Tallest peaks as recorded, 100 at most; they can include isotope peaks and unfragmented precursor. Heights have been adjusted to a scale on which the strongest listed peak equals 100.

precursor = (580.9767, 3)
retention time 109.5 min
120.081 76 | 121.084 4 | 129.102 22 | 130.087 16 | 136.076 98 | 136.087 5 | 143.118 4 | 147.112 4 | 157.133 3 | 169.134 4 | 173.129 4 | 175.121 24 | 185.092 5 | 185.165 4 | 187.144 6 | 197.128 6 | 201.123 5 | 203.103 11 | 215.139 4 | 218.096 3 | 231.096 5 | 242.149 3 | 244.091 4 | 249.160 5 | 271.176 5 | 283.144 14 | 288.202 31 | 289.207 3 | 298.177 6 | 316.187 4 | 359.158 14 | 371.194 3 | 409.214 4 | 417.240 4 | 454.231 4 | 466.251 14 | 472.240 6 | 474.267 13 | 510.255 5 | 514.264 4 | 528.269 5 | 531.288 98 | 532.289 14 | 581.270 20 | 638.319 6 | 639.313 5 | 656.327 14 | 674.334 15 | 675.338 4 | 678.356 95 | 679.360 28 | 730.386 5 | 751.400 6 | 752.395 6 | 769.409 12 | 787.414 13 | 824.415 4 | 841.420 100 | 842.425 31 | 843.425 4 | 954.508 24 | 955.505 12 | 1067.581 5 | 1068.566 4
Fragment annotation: y1 +R (175.121); y2 +I (288.202); y4 +GE (474.267); y5 +G (531.288); y6 +F (678.356); y7 +Y (841.420); y8 +L (954.508); y9 +L (1067.581); b2 +TT (203.103); b3 +I (316.187); b4 +T (417.240); b6 +EQ (674.334); b7 +L (787.414); y2-NH3 (271.176); y5-NH3 (514.264); b2-H2O (185.092); b3-H2O (298.177); b5-H2O (528.269); b6-H2O (656.327); b7-H2O (769.409); internal-TI-CO (187.144); internal-TI-H2O (197.128); internal-TI (215.139); internal-TE (231.096); internal-QL (242.149); internal-GGE (244.091); internal-TEQ (359.158); internal-EQL (371.194); internal-ITEQ (472.240); imm F (120.081); imm Y (136.076); imm F M+1 (121.084); y2 M+1 (289.207); y5 M+1 (532.289); b6 M+1 (675.338); y6 M+1 (679.360); y7 M+1 (842.425); y7 M+2 (843.425); y8 M+1 (955.505)
Shortlist: {"TTITEQLLYFGGEIR": "99%"}
Elemental formula: C79H125N19O25
Precursor mass error: -0.6 ppm
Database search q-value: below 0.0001
Neutral mass: 1739.908 Da
Residues whose order the peaks leave open: E5-Q6, G12-E13

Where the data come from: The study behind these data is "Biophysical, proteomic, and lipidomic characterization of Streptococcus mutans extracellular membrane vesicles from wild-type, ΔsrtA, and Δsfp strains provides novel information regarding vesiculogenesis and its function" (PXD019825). The biological material was derived from Streptococcus mutans serotype C. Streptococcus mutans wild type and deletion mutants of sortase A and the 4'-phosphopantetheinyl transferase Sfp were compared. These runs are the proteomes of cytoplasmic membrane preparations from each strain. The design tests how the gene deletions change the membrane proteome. Experimental condition: material: cytoplasmic membrane; medium: Terleckyj defined medium; genotype: srtA deletion. Proteolytic enzyme: trypsin. The experiment used Q Exactive HF as its mass spectrometer.